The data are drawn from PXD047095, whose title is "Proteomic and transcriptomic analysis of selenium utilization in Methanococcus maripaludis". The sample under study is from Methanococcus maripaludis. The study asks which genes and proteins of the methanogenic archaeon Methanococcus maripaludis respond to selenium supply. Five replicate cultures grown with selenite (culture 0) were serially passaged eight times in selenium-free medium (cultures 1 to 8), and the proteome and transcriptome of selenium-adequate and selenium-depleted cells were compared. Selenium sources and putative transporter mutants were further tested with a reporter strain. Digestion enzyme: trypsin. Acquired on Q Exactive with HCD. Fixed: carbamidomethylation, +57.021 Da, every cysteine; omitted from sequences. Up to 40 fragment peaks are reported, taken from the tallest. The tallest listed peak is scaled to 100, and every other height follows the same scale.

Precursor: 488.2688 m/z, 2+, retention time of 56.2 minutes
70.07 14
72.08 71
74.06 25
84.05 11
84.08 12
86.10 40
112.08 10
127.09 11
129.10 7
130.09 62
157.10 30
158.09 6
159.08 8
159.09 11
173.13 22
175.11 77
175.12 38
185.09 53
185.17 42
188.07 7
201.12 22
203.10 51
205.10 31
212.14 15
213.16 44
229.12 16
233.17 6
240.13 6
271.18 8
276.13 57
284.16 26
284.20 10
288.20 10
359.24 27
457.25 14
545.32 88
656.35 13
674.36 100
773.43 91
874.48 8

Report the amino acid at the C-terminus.
Arginine [R].

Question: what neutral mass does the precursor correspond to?
The expression (m/z − 1.00728) × 2 evaluates to 974.523 Da.

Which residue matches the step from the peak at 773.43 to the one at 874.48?
A difference of 101.05 is observed; it matches threonine (T), residue mass 101.05.

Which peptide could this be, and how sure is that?
TTVEWALR
Probability: 0.99

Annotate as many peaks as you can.
674.36 -> y5, 773.43 -> y6, 545.32 -> y4, 175.11 -> a2, 72.08 -> immonium V, 185.09 -> b2-H2O, 203.10 -> b2, 86.10 -> immonium L/I, 175.12 -> y1, 359.24 -> y3, 284.16 -> b3-H2O, 74.06 -> a1, 201.12 -> internal-TV, 173.13 -> internal-TV-CO, 229.12 -> internal-VE, 656.35 -> y5-H2O, 84.05 -> immonium E-H2O, 159.09 -> immonium W, 288.20 -> y2, 874.48 -> y7, 271.18 -> y2-NH3, 158.09 -> y1-NH3

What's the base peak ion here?
Identity of m/z 674.36: y5 - the last 5 residues (EWALR), charge 1+.

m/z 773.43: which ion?
m/z 773.43 corresponds to y6, i.e. the last 6 residues (VEWALR), charge 1+.